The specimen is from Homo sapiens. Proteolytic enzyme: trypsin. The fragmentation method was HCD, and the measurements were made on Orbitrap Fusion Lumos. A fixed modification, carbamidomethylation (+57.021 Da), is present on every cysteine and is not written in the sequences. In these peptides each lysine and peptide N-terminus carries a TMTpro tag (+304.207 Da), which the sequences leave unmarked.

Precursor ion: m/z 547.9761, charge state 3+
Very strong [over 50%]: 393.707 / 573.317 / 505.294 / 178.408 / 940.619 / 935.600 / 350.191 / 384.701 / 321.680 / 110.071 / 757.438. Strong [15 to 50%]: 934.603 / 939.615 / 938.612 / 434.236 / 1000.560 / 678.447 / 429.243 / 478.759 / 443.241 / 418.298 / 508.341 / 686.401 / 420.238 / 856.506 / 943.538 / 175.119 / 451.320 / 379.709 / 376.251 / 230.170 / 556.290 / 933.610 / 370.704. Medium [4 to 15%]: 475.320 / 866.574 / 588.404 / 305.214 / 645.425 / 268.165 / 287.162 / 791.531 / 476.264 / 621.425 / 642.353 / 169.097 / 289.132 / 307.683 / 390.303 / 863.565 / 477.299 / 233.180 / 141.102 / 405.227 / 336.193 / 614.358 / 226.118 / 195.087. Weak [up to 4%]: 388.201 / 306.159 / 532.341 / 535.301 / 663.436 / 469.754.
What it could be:
* AEHGSVALPAVMR (prob. 99%)
Molecular formula: C65[13C]7H121N19[15N]2O20S | Theoretical neutral mass: 1640.8993 Da | Precursor mass error: +4.4 ppm | Explained intensity: 57% | Cleavages seen: 12 of 12 | From protein: Talin-2 (TLN2, Q9Y4G6) | Protein positions: 445-457 | Precursor neutral mass: 1640.906 Da | Stretches of unproven order: none
Peak identities:
110.071,H immonium
141.102,int(PA-CO)
169.097,int(PA)
175.119,y1
195.087,int(HG)
268.165,int(PAV)
287.162,y5++
289.132,y2-NH3
305.214,intact tag
306.159,y2
321.680,b3++
350.191,b4++
376.251,b1
384.701,b5-H2O++
388.201,y3-NH3
393.707,b5++
405.227,y3
434.236,b6-H2O++
443.241,b6++
469.754,b7-H2O++
476.264,y4
477.299,a2
478.759,b7++
505.294,b2
535.301,b8++
556.290,y5-NH3
573.317,y5
614.358,a3
642.353,b3
686.401,y6
757.438,y7
856.506,y8
943.538,y9
1000.560,y10